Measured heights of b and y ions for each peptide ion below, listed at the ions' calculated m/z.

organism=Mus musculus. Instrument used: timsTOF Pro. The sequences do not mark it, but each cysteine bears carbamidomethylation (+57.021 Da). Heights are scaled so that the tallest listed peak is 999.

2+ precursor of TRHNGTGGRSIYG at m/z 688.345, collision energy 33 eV
352.187 ... 999 = y3
509.258 ... 273 = b4
652.341 ... 347 = y6
667.327 ... 778 = b6
709.363 ... 231 = y7
781.370 ... 641 = b8
810.410 ... 410 = y8
867.432 ... 315 = y9
981.475 ... 820 = y10
1024.503 ... 810 = b10

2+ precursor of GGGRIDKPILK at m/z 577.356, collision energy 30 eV
328.173 ... 749 = b4
373.281 ... 999 = y3
441.257 ... 986 = b5
556.284 ... 699 = b6
684.379 ... 512 = b7
894.516 ... 887 = b9
1007.600 ... 387 = b10

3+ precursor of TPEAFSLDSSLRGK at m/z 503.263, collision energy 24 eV
328.150 ... 160 = b3
399.187 ... 291 = b4
473.319 ... 631 = y4
481.767 ... 603 = y9^2
546.256 ... 257 = b5
555.301 ... 395 = y10^2
560.352 ... 465 = y5
590.820 ... 472 = y11^2
633.288 ... 250 = b6
647.383 ... 999 = y6
655.341 ... 576 = y12^2
703.867 ... 687 = y13^2
762.410 ... 472 = y7
861.399 ... 187 = b8
875.495 ... 347 = y8
962.527 ... 326 = y9

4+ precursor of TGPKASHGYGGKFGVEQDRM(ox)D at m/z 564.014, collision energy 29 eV
340.180 ... 999 = b7^2
368.690 ... 920 = b8^2
384.224 ... 421 = b4
437.181 ... 441 = y3
450.222 ... 744 = b9^2
455.261 ... 411 = b5
507.244 ... 666 = b11^2
542.293 ... 88 = b6
552.208 ... 313 = y4
556.737 ... 607 = y9^2
644.825 ... 774 = b13^2
649.296 ... 441 = y11^2
677.806 ... 548 = y12^2
679.352 ... 382 = b7
680.267 ... 255 = y5
722.870 ... 764 = b15^2
736.374 ... 450 = b8
759.338 ... 460 = y13^2
787.392 ... 225 = b16^2
787.849 ... 607 = y14^2
809.309 ... 588 = y6
856.378 ... 598 = y15^2
908.378 ... 343 = y7
965.399 ... 431 = y8

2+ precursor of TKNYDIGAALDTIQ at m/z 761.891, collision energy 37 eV
476.235 ... 569 = y4
507.256 ... 666 = b4
622.283 ... 721 = b5
735.367 ... 472 = b6
788.415 ... 319 = y8
792.389 ... 430 = b7
863.426 ... 541 = b8
934.463 ... 999 = b9
1047.547 ... 347 = b10

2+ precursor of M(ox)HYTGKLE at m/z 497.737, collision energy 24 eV
389.239 ... 263 = y3
446.261 ... 99 = y4
448.165 ... 746 = b3
547.309 ... 692 = y5
549.213 ... 384 = b4
606.234 ... 329 = b5
710.372 ... 977 = y6
734.329 ... 395 = b6
847.413 ... 856 = b7
847.431 ... 999 = y7

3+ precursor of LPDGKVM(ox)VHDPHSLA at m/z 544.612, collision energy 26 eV
326.171 ... 815 = b3
427.230 ... 892 = y4
497.263 ... 582 = b9^2
511.287 ... 572 = b5
524.283 ... 592 = y5
554.776 ... 252 = b10^2
610.356 ... 349 = b6
639.310 ... 708 = y6
653.832 ... 417 = y12^2
671.832 ... 902 = b12^2
711.346 ... 534 = y13^2
715.348 ... 378 = b13^2
759.872 ... 718 = y14^2
776.369 ... 87 = y7
856.460 ... 524 = b8
875.437 ... 999 = y8
993.519 ... 485 = b9

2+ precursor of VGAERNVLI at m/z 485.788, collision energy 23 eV
614.398 ... 224 = y5
627.321 ... 218 = b6
726.389 ... 999 = b7
743.441 ... 272 = y6
814.478 ... 472 = y7
839.473 ... 327 = b8
871.500 ... 587 = y8